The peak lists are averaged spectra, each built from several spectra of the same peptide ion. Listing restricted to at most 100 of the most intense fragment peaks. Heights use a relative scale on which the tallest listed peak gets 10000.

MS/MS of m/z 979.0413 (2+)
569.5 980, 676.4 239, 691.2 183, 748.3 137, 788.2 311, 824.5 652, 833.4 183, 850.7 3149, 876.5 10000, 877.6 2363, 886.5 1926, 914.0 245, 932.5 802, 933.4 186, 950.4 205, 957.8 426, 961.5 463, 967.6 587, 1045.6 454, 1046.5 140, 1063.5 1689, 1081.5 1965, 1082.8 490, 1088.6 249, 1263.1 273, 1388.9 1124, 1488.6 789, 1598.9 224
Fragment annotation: 876.5 y(8), 850.7 y(16)^2, 877.6 y(8) isotope, 1081.5 b(11), 1063.5 b(11)-H2O, 1388.9 b(14), 569.5 y(5), 1488.6 y(14), 1088.6 y(10), 1598.9 b(16), 950.4 b(10)-H2O
Best hit: SVAPNPESSVIPPIPLPSR, fairly confident
Modifications: none; Chemical formula: C88H145N23O27; Cleavages seen: 6 of 18; Source protein: RNA polymerase I-specific transcription initiation factor rrn11 (rrn11, O94332); Location: 16-34; Residues the ladder does not order: S1-A3, P4-N5, P6-S9, V10-I11, P12-I14, P15-L16, P17-R19

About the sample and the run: In terms of species, the sample is from Schizosaccharomyces pombe. Note that fragmentation was by CID. Expect fragment mass errors of up to 0.5 m/z.